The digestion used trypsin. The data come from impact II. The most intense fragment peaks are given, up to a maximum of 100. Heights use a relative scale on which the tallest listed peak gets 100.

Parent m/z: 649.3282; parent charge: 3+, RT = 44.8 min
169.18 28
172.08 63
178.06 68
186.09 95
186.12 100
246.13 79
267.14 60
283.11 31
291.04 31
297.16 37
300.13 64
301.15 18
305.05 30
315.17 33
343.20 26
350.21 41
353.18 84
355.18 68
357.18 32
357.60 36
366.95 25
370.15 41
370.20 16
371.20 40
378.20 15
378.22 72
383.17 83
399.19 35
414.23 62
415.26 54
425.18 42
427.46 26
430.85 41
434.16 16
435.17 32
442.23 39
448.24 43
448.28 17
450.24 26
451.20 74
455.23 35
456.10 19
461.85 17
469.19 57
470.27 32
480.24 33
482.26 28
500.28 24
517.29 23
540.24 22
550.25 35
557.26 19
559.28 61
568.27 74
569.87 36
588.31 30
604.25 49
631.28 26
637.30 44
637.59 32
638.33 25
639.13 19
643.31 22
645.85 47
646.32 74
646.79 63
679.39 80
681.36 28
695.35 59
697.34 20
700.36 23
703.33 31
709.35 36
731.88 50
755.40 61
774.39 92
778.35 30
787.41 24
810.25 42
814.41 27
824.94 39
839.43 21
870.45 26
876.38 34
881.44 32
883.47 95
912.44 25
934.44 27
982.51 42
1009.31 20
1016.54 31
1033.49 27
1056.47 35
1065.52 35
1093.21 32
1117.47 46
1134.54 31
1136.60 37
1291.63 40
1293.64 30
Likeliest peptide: QGNVSAVGVTYDGHTALTR
P(correct): 0.70
Other possibilities: something else, 0.30
Neutral mass: 1944.963 Da
Peak annotations: 186.12: y3-H2O^2, 186.09: b2, 774.39: y15^2, 300.13: b3, 695.35: y13^2, 637.30: y12-NH3^2, 371.20: a4, 399.19: b4, 1134.54: y10, 681.36: y6-NH3, 1033.49: y9, 540.24: b6-NH3, 557.26: b6